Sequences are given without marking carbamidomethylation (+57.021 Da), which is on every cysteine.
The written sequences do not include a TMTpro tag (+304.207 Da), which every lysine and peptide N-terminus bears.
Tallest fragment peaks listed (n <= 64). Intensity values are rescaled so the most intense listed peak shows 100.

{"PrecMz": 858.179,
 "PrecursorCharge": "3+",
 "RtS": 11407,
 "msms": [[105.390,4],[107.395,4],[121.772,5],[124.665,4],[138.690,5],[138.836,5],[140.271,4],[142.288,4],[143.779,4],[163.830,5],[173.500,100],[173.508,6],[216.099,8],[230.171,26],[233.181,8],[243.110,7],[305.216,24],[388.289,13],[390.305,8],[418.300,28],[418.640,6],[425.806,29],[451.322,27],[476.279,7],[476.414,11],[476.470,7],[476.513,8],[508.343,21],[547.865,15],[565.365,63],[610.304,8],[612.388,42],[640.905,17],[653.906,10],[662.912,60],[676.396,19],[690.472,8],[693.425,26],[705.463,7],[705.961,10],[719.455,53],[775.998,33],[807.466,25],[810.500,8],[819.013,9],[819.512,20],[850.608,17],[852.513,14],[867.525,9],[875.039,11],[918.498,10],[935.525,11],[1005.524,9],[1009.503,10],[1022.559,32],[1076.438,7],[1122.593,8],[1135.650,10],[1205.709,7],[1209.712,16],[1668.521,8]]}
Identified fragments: 216.099 SQ internal | 243.110 QN internal | 305.216 tag ion | 390.305 a1 | 418.300 b1 | 425.806 b2++ | 451.322 y1 | 508.343 y2 | 547.865 b4++ | 565.365 y3 | 612.388 b5++ | 653.906 b6-H2O++ | 662.912 b6++ | 676.396 y4-NH3 | 693.425 y4 | 719.455 b7++ | 775.998 b8++ | 807.466 y5 | 810.500 b9-H2O++ | 819.512 b9++ | 850.608 b2 | 852.513 prec-NH3+++ | 918.498 y6-NH3 | 935.525 y6 | 1005.524 y7-NH3 | 1022.559 y7 | 1135.650 y8
Possible peptides:
1. LKPFETLLSQNQGGK: 0.99
Modified residues: only the fixed ones | Formula: C98[13C]21H197N23[15N]6O32 | Share of listed intensity explained: 63% | Cleavages seen: 13 of 14 | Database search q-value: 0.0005

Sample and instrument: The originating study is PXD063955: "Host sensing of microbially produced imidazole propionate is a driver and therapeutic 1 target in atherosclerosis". Sample: Mus musculus. Protease for the digest: trypsin. How were the spectra acquired? On Orbitrap Fusion, using HCD.